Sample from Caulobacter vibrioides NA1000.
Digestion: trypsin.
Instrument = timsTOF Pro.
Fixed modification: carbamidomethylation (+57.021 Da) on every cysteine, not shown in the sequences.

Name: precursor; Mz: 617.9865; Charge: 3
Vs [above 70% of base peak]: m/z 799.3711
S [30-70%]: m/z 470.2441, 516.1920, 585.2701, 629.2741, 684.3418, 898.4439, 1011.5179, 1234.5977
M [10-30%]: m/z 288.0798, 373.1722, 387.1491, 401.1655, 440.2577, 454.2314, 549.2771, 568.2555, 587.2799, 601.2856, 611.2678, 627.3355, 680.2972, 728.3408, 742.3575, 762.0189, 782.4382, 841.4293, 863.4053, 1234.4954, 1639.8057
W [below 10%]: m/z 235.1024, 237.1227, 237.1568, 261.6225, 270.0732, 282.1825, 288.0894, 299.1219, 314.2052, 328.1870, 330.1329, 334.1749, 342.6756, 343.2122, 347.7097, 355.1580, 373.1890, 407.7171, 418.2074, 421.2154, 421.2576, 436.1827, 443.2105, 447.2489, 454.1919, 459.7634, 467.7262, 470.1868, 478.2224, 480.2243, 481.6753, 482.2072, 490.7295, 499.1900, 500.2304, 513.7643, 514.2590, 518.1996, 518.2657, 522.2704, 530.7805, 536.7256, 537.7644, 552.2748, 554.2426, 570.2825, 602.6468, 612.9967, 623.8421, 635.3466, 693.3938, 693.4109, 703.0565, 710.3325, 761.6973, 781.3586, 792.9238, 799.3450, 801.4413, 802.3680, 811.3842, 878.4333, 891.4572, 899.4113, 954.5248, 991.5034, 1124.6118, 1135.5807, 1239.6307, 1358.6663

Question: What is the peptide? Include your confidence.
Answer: IVDDGIDILVDVN[Deamidated]GHTR
Match confidence: confident

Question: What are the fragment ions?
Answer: 288.0798 = int DDG; 328.1870 = b3+; 342.6756 = y6++; 387.1491 = int VDDG; 401.1655 = int DDGI; 443.2105 = b4+; 470.2441 = y4+; 500.2304 = b5+; 568.2555 = y5-NH3+; 585.2701 = y5+; 684.3418 = y6+; 710.3325 = b7-H2O+; 728.3408 = b7+; 781.3586 = y7-H2O+; 799.3711 = y7+; 811.3842 = y15-H2O++; 841.4293 = b8+; 898.4439 = y8+; 954.5248 = b9+; 1011.5179 = y9+; 1124.6118 = y10+; 1239.6307 = y11+; 1639.8057 = y15+

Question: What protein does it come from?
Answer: protein O-GlcNAc transferase (CCNA_01164, A0A0H3C799), residues 322 to 338.

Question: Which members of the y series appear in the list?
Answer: y4, y5, y6, y7, y8, y9, y10, y11 and y15.

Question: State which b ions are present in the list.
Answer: b3, b4, b5, b7, b8 and b9.

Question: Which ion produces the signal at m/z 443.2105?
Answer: The ion b4+ gives the peak at m/z 443.2105; it corresponds to the first 4 residues (IVDD), charge 1+.